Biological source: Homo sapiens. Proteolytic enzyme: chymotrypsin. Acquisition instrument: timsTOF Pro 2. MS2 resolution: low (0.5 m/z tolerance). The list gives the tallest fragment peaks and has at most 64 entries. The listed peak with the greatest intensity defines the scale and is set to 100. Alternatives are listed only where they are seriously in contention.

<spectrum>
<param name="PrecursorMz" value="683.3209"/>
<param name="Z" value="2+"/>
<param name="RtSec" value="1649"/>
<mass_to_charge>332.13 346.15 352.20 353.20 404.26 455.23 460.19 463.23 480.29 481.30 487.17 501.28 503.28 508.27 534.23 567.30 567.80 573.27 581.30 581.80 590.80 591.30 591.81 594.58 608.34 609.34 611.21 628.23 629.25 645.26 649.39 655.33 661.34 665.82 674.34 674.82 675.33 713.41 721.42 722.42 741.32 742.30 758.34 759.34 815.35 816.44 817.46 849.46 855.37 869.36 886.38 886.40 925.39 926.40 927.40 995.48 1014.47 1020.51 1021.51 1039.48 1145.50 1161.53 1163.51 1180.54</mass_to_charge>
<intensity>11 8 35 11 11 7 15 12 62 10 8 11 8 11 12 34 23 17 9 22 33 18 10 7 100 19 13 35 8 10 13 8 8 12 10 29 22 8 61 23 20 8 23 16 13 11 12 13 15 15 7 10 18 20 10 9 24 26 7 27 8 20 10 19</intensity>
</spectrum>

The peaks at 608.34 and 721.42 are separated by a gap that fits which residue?
The gap is 113.08, which matches leucine or isoleucine (L/I), residue mass 113.08.

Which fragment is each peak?
* 352.20 = y2+
* 480.29 = y3+
* 608.34 = y5+
* 721.42 = y6+
* 849.46 = y7+
* 1020.51 = y9+
* 1180.54 = y10+
* 590.80 = y10++
* 346.15 = b3+
* 645.26 = b6+
* 758.34 = b7+
* 815.35 = b8+
* 886.40 = b9+
* 1014.47 = b10+
* 1161.53 = b11+
* 463.23 = y3-NH3+
* 534.23 = y4-NH3+
* 1163.51 = y10-NH3+
* 628.23 = b6-NH3+
* 741.32 = b7-NH3+
* 869.36 = b9-NH3+
* 674.34 = precursor-H2O++
* 353.20 = y2+ isotope
* 481.30 = y3+ isotope
* 609.34 = y5+ isotope
* 629.25 = b6-NH3+ isotope
* 722.42 = y6+ isotope
* 742.30 = b7-NH3+ isotope
* 1021.51 = y9+ isotope

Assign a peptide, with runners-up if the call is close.
GQC[Carbamidomethyl]GNQIGAKFW
Confidence: 99%

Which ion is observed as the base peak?
Ion: y5+. m/z: 608.34. Corresponds to the last 5 residues (GAKFW), charge 1+.

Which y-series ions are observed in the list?
y2, y3, y5, y6, y7, y9 and y10.